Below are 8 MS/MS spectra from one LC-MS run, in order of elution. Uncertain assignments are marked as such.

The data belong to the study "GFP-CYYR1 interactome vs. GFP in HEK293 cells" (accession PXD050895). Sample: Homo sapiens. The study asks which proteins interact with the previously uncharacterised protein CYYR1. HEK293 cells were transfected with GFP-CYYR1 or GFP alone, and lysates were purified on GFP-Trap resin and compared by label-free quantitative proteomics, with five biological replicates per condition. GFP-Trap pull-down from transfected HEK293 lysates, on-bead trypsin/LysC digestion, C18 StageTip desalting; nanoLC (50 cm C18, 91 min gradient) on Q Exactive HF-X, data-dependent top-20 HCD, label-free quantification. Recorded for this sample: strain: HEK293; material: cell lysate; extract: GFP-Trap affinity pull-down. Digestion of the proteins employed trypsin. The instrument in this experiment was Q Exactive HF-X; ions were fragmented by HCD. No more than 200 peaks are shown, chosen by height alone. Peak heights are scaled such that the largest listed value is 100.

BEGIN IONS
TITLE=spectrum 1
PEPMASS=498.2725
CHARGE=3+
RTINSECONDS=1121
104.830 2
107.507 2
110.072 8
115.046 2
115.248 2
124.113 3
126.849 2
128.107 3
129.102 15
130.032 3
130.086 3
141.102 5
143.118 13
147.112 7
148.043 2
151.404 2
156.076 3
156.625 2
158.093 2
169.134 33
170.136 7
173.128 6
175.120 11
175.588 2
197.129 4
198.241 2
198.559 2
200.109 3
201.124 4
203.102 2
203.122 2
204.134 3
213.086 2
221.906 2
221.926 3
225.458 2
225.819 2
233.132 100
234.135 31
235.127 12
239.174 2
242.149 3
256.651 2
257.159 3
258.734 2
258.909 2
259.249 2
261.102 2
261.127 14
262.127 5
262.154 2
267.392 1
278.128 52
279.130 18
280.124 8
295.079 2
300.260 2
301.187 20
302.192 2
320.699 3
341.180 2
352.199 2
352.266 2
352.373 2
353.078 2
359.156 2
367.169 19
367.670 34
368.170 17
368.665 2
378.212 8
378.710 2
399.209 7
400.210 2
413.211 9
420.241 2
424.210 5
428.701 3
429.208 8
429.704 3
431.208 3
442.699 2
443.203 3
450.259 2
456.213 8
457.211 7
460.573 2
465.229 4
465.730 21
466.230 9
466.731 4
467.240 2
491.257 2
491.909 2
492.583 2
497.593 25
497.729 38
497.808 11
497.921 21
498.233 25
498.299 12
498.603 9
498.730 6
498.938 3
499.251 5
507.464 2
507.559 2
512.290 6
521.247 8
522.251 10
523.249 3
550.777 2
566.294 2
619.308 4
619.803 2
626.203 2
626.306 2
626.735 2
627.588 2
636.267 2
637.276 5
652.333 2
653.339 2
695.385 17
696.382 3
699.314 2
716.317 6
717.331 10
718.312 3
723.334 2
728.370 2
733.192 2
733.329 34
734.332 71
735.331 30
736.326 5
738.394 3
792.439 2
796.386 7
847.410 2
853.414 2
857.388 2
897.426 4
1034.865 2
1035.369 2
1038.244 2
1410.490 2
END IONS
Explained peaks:
m/z 110.072: Imm-H
m/z 158.093: y1-NH3
m/z 175.120: y1
m/z 200.109: y3^2+
m/z 239.174: b2-NH3
m/z 256.651: y4^2+
m/z 262.154: y2
m/z 320.699: y5^2+
m/z 378.212: y6^2+
m/z 378.710: y6^2+ isotope
m/z 399.209: y3
m/z 400.210: y3 isotope
m/z 413.211: y10^3+
m/z 491.257: b8^2+
m/z 512.290: y4
m/z 550.777: y9^2+
m/z 619.308: y10^2+
m/z 738.394: b6
m/z 853.414: b7
Possible identities: {"LK[Methyl]HMVDDKIHSR": 0.40, "none of these": 0.60}

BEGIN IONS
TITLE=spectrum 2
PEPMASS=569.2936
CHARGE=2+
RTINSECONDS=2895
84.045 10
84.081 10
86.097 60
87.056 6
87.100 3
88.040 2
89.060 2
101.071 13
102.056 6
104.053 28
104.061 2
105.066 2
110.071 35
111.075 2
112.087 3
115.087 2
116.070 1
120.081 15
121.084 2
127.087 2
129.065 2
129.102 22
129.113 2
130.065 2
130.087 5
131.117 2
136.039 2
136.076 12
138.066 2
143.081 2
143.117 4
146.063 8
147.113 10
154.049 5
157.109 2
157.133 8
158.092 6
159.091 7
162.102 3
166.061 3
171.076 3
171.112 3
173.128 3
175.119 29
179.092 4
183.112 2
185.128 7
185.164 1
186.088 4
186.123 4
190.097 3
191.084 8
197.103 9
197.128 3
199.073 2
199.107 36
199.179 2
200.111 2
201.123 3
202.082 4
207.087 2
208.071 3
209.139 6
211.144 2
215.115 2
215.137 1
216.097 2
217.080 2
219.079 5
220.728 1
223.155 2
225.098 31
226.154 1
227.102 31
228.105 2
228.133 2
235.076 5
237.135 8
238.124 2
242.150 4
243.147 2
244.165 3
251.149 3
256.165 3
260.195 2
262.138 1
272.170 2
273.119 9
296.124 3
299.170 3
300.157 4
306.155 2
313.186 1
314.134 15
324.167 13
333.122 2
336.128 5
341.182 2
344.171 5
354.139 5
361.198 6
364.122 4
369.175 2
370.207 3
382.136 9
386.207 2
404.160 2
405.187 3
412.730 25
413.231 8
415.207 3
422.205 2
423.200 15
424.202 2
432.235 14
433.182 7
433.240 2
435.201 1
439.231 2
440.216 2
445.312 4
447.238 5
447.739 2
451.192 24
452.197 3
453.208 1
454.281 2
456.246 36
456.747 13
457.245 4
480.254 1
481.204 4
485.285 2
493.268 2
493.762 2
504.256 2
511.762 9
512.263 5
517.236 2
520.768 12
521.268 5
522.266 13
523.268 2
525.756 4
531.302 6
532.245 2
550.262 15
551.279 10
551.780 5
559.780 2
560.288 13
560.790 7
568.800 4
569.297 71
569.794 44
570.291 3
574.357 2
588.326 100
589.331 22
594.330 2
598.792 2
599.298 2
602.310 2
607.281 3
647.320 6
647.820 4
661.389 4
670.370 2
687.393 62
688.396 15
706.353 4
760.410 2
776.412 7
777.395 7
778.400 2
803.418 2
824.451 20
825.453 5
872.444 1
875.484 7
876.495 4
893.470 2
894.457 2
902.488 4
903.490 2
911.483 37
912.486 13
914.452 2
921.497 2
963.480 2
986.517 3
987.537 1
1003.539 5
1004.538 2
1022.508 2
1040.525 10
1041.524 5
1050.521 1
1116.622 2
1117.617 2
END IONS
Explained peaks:
m/z 84.045: Imm-E-H2O
m/z 102.056: Imm-E
m/z 110.071: Imm-H
m/z 111.075: Imm-H isotope
m/z 112.087: Imm-R-NH3
m/z 129.113: Imm-R
m/z 143.117: int VA-CO
m/z 157.109: y1-H2O
m/z 158.092: y1-NH3
m/z 159.091: Imm-W
m/z 171.112: int VA
m/z 175.119: y1
m/z 197.103: int SH-CO
m/z 199.073: int ES-H2O
m/z 199.107: a2
m/z 200.111: a2 isotope
m/z 207.087: int SH-H2O
m/z 209.139: int HV-CO
m/z 217.080: int ES
m/z 225.098: int SH
m/z 227.102: b2
m/z 228.105: b2 isotope
m/z 228.133: int GVA
m/z 237.135: int HV
m/z 256.165: int VGV
m/z 296.124: b3-H2O
m/z 306.155: int SHV-H2O
m/z 314.134: b3
m/z 324.167: int SHV
m/z 336.128: int ESH-H2O
m/z 344.171: y2-NH3
m/z 354.139: int ESH
m/z 361.198: y2
m/z 412.730: y7^2+
m/z 413.231: y7^2+ isotope
m/z 415.207: y3-NH3
m/z 423.200: a4
m/z 424.202: a4 isotope
m/z 432.235: y3
m/z 433.182: b4-H2O
m/z 433.240: y3 isotope
m/z 447.238: y8-H2O^2+
m/z 447.739: y8-H2O^2+ isotope
m/z 451.192: b4
m/z 452.197: b4 isotope
m/z 453.208: int ESHV
m/z 456.246: y8^2+
m/z 456.747: y8^2+ isotope
m/z 457.245: y8^2+ 2nd isotope
m/z 511.762: y9-H2O^2+
m/z 512.263: y9-H2O^2+ isotope
m/z 520.768: y9^2+
m/z 521.268: y9^2+ isotope
m/z 522.266: a5
m/z 523.268: a5 isotope
m/z 531.302: y4
m/z 532.245: b5-H2O
m/z 550.262: b5
m/z 560.288: parent-H2O^2+
m/z 560.790: parent-H2O^2+ isotope
m/z 569.297: parent^2+
m/z 569.794: parent^2+ isotope
m/z 570.291: parent^2+ 2nd isotope
m/z 588.326: y5
m/z 589.331: y5 isotope
m/z 607.281: b6
m/z 670.370: y6-NH3
m/z 687.393: y6
m/z 688.396: y6 isotope
m/z 706.353: b7
m/z 777.395: b8
m/z 778.400: b8 isotope
m/z 824.451: y7
m/z 825.453: y7 isotope
m/z 893.470: y8-H2O
m/z 894.457: y8-NH3
m/z 911.483: y8
m/z 912.486: y8 isotope
m/z 1022.508: y9-H2O
m/z 1040.525: y9
m/z 1041.524: y9 isotope
Possible identities: {"PESHVGVAWR": 0.99}
Formula: C51H76N16O14; Error: -0.0 ppm; Cleavages seen: 9 of 9

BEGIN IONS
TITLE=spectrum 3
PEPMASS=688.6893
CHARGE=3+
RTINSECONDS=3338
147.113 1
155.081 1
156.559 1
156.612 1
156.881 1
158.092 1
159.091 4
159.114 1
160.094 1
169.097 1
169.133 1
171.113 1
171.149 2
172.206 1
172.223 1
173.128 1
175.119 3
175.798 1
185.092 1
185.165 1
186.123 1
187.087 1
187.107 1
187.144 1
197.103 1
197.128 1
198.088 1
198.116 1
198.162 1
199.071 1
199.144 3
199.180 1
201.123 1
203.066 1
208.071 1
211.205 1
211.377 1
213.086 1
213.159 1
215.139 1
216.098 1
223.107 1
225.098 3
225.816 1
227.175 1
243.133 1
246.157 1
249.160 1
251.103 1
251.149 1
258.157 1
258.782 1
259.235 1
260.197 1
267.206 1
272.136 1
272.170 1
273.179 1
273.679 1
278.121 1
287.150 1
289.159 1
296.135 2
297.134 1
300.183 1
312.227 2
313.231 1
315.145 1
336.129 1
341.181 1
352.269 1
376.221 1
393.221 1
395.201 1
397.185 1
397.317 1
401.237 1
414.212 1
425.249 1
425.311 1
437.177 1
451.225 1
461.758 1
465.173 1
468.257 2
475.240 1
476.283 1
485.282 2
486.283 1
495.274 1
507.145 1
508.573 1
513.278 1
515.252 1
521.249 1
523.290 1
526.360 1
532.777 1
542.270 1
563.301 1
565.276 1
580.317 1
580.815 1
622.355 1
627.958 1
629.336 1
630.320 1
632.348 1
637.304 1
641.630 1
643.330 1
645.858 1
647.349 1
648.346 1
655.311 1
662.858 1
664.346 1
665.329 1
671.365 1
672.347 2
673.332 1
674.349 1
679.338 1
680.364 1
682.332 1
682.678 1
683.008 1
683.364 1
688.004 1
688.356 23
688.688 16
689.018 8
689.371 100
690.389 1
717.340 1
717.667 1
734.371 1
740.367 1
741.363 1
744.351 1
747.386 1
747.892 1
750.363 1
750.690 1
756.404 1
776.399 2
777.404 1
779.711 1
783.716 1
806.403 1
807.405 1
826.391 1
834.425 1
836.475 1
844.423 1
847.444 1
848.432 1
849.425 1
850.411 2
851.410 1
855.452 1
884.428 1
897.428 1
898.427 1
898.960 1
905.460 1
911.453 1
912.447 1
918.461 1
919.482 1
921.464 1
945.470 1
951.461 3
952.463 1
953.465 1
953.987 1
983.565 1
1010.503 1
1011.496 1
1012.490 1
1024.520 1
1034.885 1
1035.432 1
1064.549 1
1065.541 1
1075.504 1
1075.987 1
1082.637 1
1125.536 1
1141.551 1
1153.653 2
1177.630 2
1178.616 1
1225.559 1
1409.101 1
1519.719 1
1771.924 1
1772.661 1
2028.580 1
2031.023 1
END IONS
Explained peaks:
m/z 158.092: y1-NH3
m/z 175.119: y1
m/z 223.107: a2
m/z 251.103: b2
m/z 273.179: y4^2+
m/z 273.679: y4^2+ isotope
m/z 461.758: y7^2+
m/z 682.678: parent-NH3^3+
m/z 683.008: parent-NH3^3+ isotope
m/z 683.364: y12^2+
m/z 688.356: parent^3+
m/z 688.688: parent^3+ isotope
m/z 689.018: parent^3+ 2nd isotope
m/z 747.386: y14^2+
m/z 747.892: y14^2+ isotope
m/z 806.403: y6-NH3
m/z 807.405: y6-NH3 isotope
m/z 826.391: b8
m/z 897.428: b9
m/z 898.427: b9 isotope
m/z 1010.503: b10
m/z 1141.551: b11
Possible identities: {"SYYRGAAGALMVYDITRR isolated at M+1": 0.75, "none of these": 0.25}

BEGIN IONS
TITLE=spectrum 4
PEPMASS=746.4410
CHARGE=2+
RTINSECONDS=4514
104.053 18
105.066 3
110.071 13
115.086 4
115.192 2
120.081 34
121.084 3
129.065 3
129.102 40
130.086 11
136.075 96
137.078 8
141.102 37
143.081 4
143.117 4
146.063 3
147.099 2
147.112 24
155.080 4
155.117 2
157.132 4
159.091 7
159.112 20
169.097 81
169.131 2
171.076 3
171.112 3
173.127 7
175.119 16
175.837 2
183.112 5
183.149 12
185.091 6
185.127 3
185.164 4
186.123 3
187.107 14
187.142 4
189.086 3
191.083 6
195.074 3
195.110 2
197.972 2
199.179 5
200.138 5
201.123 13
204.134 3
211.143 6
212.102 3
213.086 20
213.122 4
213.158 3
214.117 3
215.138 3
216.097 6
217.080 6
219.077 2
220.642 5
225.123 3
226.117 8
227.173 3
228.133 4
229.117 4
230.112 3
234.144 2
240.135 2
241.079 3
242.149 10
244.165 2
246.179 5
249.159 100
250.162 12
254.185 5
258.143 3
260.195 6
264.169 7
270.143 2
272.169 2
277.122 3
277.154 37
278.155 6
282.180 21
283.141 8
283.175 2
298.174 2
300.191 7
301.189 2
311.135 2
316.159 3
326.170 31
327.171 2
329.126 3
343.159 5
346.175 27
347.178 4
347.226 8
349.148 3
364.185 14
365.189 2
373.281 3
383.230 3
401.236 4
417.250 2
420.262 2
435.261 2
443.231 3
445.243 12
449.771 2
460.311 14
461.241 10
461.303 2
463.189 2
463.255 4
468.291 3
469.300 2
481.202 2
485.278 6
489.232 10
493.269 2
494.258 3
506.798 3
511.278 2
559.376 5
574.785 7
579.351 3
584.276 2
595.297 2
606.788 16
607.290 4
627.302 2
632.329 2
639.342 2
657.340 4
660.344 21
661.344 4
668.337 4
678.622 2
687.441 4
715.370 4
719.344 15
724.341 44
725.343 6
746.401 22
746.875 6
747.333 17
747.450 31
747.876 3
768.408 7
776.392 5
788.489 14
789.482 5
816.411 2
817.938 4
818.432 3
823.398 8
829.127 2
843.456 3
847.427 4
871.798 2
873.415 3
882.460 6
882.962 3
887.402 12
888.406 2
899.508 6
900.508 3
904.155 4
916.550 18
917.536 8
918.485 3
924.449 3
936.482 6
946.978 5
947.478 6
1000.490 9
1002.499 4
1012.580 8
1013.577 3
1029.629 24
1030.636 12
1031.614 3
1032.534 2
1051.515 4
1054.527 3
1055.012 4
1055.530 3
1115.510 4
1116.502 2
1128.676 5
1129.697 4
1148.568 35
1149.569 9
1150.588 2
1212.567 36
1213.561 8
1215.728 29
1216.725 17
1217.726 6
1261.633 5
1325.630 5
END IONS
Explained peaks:
m/z 129.102: y1-H2O
m/z 130.086: y1-NH3
m/z 136.075: Imm-Y
m/z 137.078: Imm-Y isotope
m/z 147.112: y1
m/z 249.159: a2
m/z 250.162: a2 isotope
m/z 260.195: y2
m/z 277.154: b2
m/z 278.155: b2 isotope
m/z 282.180: int ISV-H2O
m/z 300.191: int ISV
m/z 346.175: b3-H2O
m/z 347.178: b3-H2O isotope
m/z 364.185: b3
m/z 365.189: b3 isotope
m/z 373.281: y3
m/z 435.261: a4
m/z 445.243: b4-H2O
m/z 449.771: y8-H2O^2+
m/z 460.311: y4
m/z 463.255: b4
m/z 506.798: y9-NH3^2+
m/z 559.376: y5
m/z 687.441: y6
m/z 788.489: y7
m/z 899.508: y8-NH3
m/z 900.508: y8-NH3 isotope
m/z 916.550: y8
m/z 1029.629: y9
m/z 1030.636: y9 isotope
m/z 1128.676: y10
m/z 1215.728: y11
m/z 1216.725: y11 isotope
m/z 1217.726: y11 2nd isotope
Possible identities: {"YISVLQTQVSLLK": 0.99}
Formula: C69H118N16O20; Error: -2.3 ppm; Cleavages seen: 11 of 12

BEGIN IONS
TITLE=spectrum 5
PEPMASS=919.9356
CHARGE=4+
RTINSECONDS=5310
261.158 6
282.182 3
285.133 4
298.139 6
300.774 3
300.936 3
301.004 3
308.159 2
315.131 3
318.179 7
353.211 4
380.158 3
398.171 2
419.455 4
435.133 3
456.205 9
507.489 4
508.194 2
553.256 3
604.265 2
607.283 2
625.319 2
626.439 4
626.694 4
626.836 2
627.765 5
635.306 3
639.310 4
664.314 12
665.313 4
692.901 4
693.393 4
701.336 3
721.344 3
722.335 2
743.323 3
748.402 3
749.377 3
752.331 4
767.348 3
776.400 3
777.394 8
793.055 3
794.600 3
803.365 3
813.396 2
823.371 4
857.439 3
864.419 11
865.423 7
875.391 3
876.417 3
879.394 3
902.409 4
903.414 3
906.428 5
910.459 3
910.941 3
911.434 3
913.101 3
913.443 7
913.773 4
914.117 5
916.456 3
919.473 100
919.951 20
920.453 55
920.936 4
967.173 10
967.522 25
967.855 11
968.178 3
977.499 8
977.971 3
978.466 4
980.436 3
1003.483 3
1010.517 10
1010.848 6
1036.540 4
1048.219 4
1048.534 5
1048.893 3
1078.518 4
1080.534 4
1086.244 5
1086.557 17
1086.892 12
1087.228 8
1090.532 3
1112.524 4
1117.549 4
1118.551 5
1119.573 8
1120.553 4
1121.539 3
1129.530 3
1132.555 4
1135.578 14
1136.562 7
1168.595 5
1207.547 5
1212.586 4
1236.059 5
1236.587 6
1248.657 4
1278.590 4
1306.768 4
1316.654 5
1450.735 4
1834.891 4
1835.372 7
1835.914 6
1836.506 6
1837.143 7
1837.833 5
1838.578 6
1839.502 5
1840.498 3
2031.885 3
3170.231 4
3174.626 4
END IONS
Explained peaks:
m/z 456.205: b5
m/z 553.256: b6
m/z 607.283: y5
m/z 664.314: y6
m/z 665.313: y6 isotope
m/z 721.344: b8
m/z 777.394: y7
m/z 864.419: y8
m/z 865.423: y8 isotope
m/z 977.499: y9
m/z 1117.549: y11-H2O
m/z 1118.551: y11-NH3
m/z 1135.578: y11
m/z 1207.547: b12
m/z 1248.657: y12
m/z 1278.590: b13
Possible identities: {"ASAPEPPAEEEVATGTTSASDDLEALGTLSLGTTEEK isolated at M+2": 0.90}
Formula: C153H248N38O66; Cleavages seen: 12 of 36

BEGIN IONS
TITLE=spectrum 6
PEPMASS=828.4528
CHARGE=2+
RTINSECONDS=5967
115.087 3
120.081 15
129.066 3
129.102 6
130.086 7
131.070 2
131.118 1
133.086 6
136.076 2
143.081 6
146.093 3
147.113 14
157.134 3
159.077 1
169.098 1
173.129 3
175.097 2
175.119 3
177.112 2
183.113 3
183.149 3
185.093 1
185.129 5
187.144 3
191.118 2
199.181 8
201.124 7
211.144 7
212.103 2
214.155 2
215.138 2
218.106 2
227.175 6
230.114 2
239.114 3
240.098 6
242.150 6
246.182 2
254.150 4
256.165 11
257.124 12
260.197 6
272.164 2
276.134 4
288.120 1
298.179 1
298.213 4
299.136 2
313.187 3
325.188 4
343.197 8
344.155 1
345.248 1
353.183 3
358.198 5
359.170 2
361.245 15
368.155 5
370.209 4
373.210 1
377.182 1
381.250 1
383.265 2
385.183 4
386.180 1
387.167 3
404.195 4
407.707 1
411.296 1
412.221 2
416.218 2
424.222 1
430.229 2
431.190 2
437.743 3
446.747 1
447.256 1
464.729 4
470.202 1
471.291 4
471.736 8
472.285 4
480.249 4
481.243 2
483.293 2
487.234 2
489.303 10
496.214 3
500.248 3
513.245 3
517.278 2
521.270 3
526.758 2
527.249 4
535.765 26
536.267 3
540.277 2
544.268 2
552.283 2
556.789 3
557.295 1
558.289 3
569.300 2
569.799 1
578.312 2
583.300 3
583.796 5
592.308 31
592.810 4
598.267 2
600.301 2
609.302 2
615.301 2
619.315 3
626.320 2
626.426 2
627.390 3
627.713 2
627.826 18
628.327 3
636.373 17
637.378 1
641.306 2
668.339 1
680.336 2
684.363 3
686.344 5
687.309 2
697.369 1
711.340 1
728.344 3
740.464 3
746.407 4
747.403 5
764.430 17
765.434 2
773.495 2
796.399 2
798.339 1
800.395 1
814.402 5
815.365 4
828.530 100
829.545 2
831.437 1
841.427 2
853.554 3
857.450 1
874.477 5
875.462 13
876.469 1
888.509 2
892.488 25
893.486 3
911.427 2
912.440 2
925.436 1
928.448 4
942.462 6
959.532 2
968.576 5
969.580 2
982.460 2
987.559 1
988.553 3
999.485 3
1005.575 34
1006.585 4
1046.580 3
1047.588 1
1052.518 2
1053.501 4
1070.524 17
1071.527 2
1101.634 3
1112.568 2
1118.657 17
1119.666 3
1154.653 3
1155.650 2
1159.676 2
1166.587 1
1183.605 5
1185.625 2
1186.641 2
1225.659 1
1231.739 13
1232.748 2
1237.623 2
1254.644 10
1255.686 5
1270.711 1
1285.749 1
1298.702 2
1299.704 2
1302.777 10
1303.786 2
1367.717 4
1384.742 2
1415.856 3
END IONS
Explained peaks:
m/z 173.129: a2
m/z 183.113: b2-H2O
m/z 201.124: b2
m/z 254.150: b3-H2O
m/z 272.164: b3
m/z 358.198: y3
m/z 627.390: y5
m/z 684.363: y11-NH3^2+
m/z 740.464: y6
m/z 746.407: b13-NH3^2+
m/z 853.554: y7
m/z 968.576: y8
m/z 969.580: y8 isotope
m/z 1154.653: y9
m/z 1155.650: y9 isotope
m/z 1185.625: b10
m/z 1255.686: y10
m/z 1270.711: a11
m/z 1298.702: b11
m/z 1299.704: b11 isotope
m/z 1367.717: y11-NH3
m/z 1384.742: y11
Possible identities: {"LSAETWDLLRLPLE": 0.90}
Formula: C76H122N18O23; Error: -1.2 ppm; Cleavages seen: 10 of 13

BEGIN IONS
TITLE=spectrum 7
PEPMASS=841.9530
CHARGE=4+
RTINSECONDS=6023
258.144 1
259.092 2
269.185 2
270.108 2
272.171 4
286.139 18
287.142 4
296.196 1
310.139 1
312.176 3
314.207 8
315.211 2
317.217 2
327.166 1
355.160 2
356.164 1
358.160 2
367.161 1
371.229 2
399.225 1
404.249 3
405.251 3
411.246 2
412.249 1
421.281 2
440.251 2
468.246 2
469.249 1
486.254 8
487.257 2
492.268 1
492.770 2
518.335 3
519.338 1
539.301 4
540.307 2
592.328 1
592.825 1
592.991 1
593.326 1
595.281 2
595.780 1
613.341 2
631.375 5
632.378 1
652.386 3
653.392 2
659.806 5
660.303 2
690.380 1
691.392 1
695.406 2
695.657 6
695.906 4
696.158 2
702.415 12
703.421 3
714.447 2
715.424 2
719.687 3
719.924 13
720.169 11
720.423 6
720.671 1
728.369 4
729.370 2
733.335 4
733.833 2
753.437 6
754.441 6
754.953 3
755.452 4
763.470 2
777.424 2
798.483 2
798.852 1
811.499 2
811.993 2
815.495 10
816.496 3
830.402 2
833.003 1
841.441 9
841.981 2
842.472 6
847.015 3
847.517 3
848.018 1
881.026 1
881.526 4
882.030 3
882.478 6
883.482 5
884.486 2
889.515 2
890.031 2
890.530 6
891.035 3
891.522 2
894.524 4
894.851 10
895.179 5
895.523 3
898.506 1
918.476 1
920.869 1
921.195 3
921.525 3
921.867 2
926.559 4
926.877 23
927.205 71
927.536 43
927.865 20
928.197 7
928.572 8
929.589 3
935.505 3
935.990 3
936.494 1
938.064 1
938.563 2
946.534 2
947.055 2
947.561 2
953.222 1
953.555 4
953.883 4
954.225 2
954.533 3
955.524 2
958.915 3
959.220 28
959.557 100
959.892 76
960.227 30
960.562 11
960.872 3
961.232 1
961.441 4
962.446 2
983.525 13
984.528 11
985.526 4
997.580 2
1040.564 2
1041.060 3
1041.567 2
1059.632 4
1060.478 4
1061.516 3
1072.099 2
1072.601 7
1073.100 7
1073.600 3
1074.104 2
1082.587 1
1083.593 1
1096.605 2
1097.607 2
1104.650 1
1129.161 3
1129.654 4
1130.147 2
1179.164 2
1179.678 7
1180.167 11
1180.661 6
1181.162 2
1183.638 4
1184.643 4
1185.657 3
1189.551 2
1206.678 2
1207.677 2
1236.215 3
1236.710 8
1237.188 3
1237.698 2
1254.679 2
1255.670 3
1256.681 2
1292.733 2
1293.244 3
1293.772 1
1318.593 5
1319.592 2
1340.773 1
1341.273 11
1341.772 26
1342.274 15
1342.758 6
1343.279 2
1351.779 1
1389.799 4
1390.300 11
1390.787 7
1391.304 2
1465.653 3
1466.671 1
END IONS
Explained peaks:
m/z 272.171: y2
m/z 613.341: y5
m/z 690.380: y12-H2O^2+
m/z 728.369: y6
m/z 729.370: y6 isotope
m/z 777.424: b13^2+
m/z 935.505: b17^2+
m/z 954.533: y8
m/z 1040.564: b19^2+
m/z 1041.060: b19^2+ isotope
m/z 1041.567: b19^2+ 2nd isotope
m/z 1082.587: y9
m/z 1083.593: y9 isotope
Possible identities: {"TIDEKEELRNILVGTTGPIMAQLLDNNLPR isolated at M+1": 0.45, "none of these": 0.55}

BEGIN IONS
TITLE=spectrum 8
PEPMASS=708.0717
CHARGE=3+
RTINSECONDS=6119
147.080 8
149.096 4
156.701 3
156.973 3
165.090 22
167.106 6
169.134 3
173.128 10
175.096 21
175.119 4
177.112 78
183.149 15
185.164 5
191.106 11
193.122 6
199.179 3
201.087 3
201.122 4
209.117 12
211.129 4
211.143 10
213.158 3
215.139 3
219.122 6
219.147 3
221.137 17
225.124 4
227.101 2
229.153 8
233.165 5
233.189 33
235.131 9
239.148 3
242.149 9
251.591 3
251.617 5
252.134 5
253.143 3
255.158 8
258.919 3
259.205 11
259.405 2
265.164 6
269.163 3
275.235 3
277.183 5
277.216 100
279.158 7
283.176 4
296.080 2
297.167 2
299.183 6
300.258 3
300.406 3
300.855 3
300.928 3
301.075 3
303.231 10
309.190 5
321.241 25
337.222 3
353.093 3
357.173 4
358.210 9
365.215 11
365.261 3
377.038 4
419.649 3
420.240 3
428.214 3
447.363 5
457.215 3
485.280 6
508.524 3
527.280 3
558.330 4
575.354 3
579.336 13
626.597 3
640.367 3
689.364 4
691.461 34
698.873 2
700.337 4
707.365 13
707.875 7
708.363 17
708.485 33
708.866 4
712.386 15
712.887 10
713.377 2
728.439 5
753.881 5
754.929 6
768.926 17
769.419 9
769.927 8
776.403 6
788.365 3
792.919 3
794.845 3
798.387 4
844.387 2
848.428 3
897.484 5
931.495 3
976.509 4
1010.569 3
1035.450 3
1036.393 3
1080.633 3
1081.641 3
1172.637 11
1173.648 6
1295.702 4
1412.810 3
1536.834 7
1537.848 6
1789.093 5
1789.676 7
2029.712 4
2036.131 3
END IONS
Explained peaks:
m/z 211.143: y2-H2O
m/z 225.124: b2-NH3
m/z 229.153: y2
m/z 242.149: b2
m/z 357.173: b3
m/z 358.210: y3-H2O
m/z 428.214: b4
m/z 527.280: b5
m/z 640.367: b6
m/z 712.386: b15^2+
m/z 712.887: b15^2+ isotope
m/z 768.926: b16^2+
m/z 976.509: b10
m/z 1172.637: b12
m/z 1173.648: b12 isotope
m/z 1536.834: b16
m/z 1537.848: b16 isotope
Possible identities: {"LQDAVLGAAHPVPPGLPLFLP": 0.90}
Formula: C102H160N24O25; Error: -2.5 ppm; Cleavages seen: 10 of 20